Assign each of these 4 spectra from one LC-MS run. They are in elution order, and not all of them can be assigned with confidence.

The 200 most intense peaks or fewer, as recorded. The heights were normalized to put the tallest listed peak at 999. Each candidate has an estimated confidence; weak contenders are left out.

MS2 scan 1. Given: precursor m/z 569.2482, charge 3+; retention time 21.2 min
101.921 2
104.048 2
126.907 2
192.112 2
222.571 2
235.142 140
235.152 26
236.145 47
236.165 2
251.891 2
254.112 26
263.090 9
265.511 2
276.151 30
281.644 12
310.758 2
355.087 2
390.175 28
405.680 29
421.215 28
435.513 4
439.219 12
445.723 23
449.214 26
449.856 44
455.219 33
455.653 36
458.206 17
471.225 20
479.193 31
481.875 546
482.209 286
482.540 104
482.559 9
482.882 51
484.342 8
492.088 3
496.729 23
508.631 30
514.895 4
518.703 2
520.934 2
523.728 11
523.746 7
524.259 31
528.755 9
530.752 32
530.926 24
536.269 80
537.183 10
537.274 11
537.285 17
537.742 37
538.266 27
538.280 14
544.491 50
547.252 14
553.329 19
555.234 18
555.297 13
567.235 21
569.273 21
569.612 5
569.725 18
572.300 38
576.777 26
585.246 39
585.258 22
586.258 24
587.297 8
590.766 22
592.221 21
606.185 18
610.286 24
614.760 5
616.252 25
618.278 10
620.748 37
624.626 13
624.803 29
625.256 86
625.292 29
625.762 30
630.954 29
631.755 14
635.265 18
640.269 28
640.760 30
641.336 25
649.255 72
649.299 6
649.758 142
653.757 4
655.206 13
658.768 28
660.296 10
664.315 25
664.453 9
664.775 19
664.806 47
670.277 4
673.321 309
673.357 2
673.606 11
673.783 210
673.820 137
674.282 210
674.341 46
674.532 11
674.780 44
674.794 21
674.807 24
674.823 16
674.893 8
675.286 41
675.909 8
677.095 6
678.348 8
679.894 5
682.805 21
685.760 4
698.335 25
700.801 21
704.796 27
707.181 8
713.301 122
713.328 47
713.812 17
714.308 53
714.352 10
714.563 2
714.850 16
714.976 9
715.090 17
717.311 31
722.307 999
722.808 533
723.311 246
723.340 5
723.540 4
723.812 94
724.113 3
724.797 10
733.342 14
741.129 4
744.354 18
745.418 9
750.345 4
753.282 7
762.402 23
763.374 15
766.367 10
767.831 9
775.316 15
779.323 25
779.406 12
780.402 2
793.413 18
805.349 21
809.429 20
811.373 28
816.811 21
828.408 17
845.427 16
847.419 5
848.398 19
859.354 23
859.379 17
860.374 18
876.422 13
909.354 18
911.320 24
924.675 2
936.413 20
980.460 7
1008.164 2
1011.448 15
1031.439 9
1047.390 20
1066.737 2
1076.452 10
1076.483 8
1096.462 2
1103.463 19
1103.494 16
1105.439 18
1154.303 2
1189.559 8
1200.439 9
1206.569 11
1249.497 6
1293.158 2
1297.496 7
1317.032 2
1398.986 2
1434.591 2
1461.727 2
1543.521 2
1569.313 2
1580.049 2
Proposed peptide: YVPPSSTDRS(ph)PYEK
Assignment confidence: 70%
Other candidates: YVPPS(ph)STDRSPYEK [10%]; YVPPSS(ph)TDRSPYEK [5%]; another sequence or form [15%]
Too few site-determining ions to place the modification firmly.
Ion assignments, taking the likeliest candidate: a2 235.14 | a2 13C 236.15 | y2 276.15 | y3 439.22 | y12+++ 481.88 | y12+++ 13C 482.21 | y12+++ 13C2 482.54 | y13+++ 514.90 | y4 536.27 | y4 13C 537.27 | int. PPSSTD 585.25 | y10-H2O++ 616.25 | y10++ 625.26 | y10++ 13C 625.76 | y11-H2O++ 664.78 | y12-H3PO4++ 673.32 | y11++ 673.78 | y11++ 13C 674.28 | y11++ 13C2 674.78 | y12-H2O++ 713.30 | y12++ 722.31 | y12++ 13C 722.81 | y12++ 13C2 723.31 | y12++ 13C3 723.81 | y7-H3PO4 876.42 | y10 1249.50

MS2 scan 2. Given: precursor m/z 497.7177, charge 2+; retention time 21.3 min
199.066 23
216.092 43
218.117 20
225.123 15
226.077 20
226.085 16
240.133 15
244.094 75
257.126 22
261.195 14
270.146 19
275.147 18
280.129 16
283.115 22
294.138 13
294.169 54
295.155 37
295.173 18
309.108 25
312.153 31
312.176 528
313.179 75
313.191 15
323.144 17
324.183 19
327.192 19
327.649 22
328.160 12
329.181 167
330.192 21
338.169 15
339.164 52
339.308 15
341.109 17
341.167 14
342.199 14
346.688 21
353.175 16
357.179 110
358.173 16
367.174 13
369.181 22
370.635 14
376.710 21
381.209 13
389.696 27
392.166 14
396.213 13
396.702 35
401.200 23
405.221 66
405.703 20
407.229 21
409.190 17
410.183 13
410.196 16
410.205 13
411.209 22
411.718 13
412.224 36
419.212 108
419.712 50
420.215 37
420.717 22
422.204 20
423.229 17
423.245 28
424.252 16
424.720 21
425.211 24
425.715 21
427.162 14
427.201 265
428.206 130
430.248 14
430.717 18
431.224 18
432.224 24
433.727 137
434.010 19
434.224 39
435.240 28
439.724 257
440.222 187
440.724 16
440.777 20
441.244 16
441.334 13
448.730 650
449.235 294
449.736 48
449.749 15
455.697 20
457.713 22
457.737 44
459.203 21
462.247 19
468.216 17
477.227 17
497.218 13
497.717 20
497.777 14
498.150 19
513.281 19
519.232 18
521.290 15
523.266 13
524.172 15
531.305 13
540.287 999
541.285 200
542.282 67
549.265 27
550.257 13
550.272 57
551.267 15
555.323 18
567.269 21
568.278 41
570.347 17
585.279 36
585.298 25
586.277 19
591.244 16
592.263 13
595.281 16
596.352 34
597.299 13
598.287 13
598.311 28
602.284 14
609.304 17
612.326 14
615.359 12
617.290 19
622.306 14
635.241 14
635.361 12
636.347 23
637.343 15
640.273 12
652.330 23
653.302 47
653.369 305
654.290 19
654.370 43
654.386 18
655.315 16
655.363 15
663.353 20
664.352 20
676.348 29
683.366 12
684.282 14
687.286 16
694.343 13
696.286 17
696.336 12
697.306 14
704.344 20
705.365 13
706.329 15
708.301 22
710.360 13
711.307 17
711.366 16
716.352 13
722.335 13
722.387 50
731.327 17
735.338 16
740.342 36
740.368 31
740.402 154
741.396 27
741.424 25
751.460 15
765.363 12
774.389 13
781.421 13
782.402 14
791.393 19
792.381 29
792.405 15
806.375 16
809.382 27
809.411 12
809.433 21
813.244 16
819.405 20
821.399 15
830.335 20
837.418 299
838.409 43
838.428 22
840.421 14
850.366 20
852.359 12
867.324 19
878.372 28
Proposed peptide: SS(ph)SILDHR
Assignment confidence: 85%
Other candidates: S(ph)SSILDHR [15%]
Too few site-determining ions to place the modification firmly.
Ion assignments, taking the likeliest candidate: b3-H3PO4 244.09 | y2 312.18 | y2 13C 313.18 | y5++ 327.19 | int. ILD 342.20 | b4-H3PO4 357.18 | y3-H2O 409.19 | y3 427.20 | y3 13C 428.21 | parent-H3PO4++ 448.73 | parent-H3PO4++ 13C 449.24 | parent-H3PO4++ 13C2 449.74 | parent++ 497.72 | y4 540.29 | b6-H3PO4 585.28 | b6-H3PO4 13C 586.28 | y5-H2O 635.36 | y5-NH3 636.35 | y5 653.37 | y5 13C 654.37 | y6-H2O 722.39 | y6 740.40

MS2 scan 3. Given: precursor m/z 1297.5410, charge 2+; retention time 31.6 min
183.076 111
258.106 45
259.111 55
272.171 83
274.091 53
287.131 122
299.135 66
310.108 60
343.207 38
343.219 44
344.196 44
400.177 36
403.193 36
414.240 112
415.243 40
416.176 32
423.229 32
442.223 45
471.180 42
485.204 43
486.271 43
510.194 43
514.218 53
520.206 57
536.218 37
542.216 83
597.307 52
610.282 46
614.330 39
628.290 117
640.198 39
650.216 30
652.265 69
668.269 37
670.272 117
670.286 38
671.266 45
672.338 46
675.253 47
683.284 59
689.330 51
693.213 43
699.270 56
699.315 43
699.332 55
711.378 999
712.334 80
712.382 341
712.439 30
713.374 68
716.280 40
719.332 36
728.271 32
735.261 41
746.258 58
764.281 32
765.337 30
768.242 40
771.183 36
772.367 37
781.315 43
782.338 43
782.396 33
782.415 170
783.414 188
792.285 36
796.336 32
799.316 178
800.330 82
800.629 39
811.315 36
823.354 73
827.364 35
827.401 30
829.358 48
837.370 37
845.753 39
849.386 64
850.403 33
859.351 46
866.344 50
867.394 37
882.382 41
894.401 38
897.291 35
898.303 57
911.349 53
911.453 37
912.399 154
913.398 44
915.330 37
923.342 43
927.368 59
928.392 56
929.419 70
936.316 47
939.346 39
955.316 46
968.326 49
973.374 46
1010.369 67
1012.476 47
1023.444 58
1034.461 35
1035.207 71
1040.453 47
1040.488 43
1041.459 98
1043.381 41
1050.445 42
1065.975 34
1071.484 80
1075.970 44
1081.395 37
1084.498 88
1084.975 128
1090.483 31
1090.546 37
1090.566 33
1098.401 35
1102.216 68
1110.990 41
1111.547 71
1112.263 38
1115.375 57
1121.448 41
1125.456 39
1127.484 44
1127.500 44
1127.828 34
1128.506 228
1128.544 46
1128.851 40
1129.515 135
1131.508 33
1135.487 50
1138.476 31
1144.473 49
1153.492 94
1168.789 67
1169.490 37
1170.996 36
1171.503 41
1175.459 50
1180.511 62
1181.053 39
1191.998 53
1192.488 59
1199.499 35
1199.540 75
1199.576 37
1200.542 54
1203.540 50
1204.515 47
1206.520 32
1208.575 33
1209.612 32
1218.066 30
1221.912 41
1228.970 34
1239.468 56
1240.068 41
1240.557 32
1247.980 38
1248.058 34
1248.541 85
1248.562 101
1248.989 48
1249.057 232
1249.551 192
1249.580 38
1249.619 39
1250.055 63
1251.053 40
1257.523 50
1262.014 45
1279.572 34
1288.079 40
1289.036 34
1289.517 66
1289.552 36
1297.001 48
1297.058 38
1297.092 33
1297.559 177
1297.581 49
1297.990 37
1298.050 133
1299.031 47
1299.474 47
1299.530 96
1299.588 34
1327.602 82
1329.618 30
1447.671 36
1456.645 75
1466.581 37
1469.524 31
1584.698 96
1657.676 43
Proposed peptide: GEAASGS(ph)GAELQEQAGC(cam)EAPEAAAPR
Assignment confidence: 50%
Other candidates: GEAAS(ph)GSGAELQEQAGC(cam)EAPEAAAPR [45%]
Too few site-determining ions to place the modification firmly.
Ion assignments, taking the likeliest candidate: b3 258.11 | y2 272.17 | int. AASG 287.13 | y3 343.21 | y4 414.24 | y4 13C 415.24 | b5 416.18 | b7-H3PO4 542.22 | y6-NH3 597.31 | y6 614.33 | b7 640.20 | b9-H3PO4 670.27 | y7 711.38 | y7 13C 712.38 | b9 768.24 | y8 782.42 | b10-H3PO4 799.32 | y16++ 849.39 | b10 897.29 | y9 911.45 | b11-H3PO4 912.40 | b11-H3PO4 13C 913.40 | b11 1010.37 | b12-H3PO4 1040.45 | y10 1071.48 | y22-H3PO4++ 1084.50 | y11 1128.51 | y11 13C 1129.52 | b13-H3PO4 1169.49 | y12 1199.54 | y12 13C 1200.54 | y24++ 1204.52 | parent-H3PO4++ 1248.56 | parent-H3PO4++ 13C 1249.06 | parent-H3PO4++ 13C2 1249.55 | parent-H3PO4++ 13C3 1250.06 | parent-NH3++ 1289.04 | y13 1327.60 | y14 1456.65 | b15 1466.58 | y15 1584.70

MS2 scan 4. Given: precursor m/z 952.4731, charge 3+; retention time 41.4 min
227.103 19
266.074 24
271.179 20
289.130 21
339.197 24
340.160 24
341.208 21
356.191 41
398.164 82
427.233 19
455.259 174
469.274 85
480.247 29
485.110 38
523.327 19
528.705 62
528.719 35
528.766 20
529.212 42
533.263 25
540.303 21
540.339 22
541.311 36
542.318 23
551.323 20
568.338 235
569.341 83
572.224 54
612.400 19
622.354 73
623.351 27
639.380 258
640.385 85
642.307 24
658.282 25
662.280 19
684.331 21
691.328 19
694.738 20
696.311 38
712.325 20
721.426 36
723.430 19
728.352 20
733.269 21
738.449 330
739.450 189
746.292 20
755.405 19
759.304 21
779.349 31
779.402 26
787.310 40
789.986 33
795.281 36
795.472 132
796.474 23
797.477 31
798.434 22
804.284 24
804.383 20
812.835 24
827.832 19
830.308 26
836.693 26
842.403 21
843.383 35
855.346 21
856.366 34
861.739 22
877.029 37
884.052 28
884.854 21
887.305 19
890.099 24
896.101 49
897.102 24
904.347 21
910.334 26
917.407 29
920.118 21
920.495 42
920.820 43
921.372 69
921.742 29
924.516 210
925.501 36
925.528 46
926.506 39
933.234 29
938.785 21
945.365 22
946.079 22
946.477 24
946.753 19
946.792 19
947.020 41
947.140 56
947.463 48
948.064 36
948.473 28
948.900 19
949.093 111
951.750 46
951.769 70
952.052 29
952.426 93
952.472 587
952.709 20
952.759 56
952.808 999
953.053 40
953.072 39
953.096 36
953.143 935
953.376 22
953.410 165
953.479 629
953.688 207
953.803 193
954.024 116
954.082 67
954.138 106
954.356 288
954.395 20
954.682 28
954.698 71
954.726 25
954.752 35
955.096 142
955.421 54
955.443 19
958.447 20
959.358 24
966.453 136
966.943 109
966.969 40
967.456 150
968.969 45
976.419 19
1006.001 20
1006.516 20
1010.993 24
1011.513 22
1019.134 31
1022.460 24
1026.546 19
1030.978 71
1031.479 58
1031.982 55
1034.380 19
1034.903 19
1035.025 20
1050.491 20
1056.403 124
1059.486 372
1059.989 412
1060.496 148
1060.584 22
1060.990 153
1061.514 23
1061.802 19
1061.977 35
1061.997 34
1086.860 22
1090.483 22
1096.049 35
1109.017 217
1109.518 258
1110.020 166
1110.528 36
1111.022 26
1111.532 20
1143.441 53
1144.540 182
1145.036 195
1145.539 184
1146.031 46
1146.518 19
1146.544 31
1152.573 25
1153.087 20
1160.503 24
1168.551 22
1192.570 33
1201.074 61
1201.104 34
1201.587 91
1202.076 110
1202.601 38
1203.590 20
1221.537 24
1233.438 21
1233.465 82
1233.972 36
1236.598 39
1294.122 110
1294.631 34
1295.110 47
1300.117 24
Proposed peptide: VAVNALAVGEPGTASKPAS(ph)PIGGPTQEEK
Assignment confidence: 75%
Other candidates: VAVNALAVGEPGTAS(ph)KPASPIGGPTQEEK [5%]; VAVNALAVGEPGTASKPASPIGGPT(ph)QEEK [5%]
Too few site-determining ions to place the modification firmly.
Ion assignments, taking the likeliest candidate: int. EP 227.10 | int. AVNA 356.19 | b5 455.26 | b6-NH3 551.32 | b6 568.34 | b6 13C 569.34 | b7-NH3 622.35 | b7 639.38 | b7 13C 640.39 | b8-NH3 721.43 | b8 738.45 | b8 13C 739.45 | b9 795.47 | b9 13C 796.47 | b10 924.52 | parent-H2O+++ 946.48 | parent-NH3+++ 946.79 | parent+++ 952.47 | parent+++ 13C 952.81 | y19++ 966.45 | b21++ 1006.00 | y20-NH3++ 1022.46 | y20++ 1030.98 | y20++ 13C 1031.48 | y20++ 13C2 1031.98 | y21-H2O++ 1050.49 | y21++ 1059.49 | y21++ 13C 1059.99 | y21++ 13C2 1060.50 | b12-H2O 1060.58 | y21++ 13C3 1060.99 | y22++ 1109.02 | y22++ 13C 1109.52 | y22++ 13C2 1110.02 | y22++ 13C3 1110.53 | y23++ 1144.54 | y23++ 13C 1145.04 | y23++ 13C2 1145.54 | y23++ 13C3 1146.03 | y24-NH3++ 1192.57 | y24++ 1201.07 | y25++ 1236.60

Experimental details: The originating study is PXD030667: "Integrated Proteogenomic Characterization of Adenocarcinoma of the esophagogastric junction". The sample was prepared from Homo sapiens. Protease used: trypsin. Analysis was carried out on autoflex.